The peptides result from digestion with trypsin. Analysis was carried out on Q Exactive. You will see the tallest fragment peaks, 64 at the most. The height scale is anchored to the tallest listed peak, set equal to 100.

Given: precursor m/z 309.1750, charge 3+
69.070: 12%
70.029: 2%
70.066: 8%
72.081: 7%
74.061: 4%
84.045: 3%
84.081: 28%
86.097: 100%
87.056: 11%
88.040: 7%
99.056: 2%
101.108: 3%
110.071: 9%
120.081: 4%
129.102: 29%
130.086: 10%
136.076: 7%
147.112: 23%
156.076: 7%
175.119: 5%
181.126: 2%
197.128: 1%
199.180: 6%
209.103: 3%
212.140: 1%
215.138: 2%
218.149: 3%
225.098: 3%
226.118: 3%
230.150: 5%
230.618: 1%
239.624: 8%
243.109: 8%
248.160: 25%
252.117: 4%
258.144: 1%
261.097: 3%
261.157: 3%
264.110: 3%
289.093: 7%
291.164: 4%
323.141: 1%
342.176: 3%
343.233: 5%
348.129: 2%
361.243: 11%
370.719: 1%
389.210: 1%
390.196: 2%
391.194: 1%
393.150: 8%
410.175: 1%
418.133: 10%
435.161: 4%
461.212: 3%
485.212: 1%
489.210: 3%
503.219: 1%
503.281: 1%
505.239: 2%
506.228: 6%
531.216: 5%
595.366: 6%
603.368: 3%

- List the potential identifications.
  1. NAHEILTK (99%)

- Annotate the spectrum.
  74.061 (y1 2+); 84.045 (Imm-E-H2O); 84.081 (Imm-K-NH3); 86.097 (Imm-L/I); 87.056 (a1); 101.108 (Imm-K); 110.071 (Imm-H); 129.102 (y1-H2O); 130.086 (y1-NH3); 147.112 (y1); 181.126 (y3 2+); 197.128 (int. LT-H2O); 209.103 (int. AH); 215.138 (int. LT); 230.150 (y2-H2O); 248.160 (y2); 323.141 (b3); 343.233 (y3-H2O); 361.243 (y3); 370.719 (y6 2+); 435.161 (b4-NH3); 603.368 (y5)